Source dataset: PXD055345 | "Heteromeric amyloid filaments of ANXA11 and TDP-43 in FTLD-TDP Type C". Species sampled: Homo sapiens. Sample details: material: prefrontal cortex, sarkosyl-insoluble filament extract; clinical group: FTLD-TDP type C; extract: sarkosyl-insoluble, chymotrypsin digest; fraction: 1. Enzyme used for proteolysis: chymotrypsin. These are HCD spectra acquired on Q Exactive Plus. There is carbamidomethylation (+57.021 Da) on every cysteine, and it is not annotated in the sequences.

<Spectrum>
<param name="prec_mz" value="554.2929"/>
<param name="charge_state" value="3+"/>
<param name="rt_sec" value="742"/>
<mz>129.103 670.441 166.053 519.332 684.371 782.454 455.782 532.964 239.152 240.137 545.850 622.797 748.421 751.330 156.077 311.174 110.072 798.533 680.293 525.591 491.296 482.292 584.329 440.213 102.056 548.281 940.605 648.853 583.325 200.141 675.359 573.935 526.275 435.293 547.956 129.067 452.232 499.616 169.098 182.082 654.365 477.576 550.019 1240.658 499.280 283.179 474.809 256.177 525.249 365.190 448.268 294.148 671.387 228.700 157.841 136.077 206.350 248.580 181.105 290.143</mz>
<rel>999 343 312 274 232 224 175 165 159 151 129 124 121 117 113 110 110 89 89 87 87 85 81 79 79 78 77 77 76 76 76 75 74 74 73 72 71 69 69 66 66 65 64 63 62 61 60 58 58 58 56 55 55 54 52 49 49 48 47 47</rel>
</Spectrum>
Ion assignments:
y1: 166.053
b13++: 684.371
b7: 782.454
b8++: 455.782
p-CH4SO+++: 532.964
b2-NH3: 239.152
b14++: 748.421
y7: 751.330
y6: 680.293
b9++: 491.296
b9-H2O++: 482.292
b11++: 584.329
y8++: 440.213
imm. E: 102.056
p-H2O+++: 548.281
b12++: 648.853
b5: 583.325
b13-H2O++: 675.359
b6: 654.365
b2: 256.177
y3: 365.190
y2: 294.148
Best hit: VRPTEAKKAADEAKM[+15.9949], 99%
Calculated mass: 1659.8614 Da
Intensity explained: 38%
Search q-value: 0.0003
Organism: Homo sapiens
Peptide ends: one end was not made by the enzyme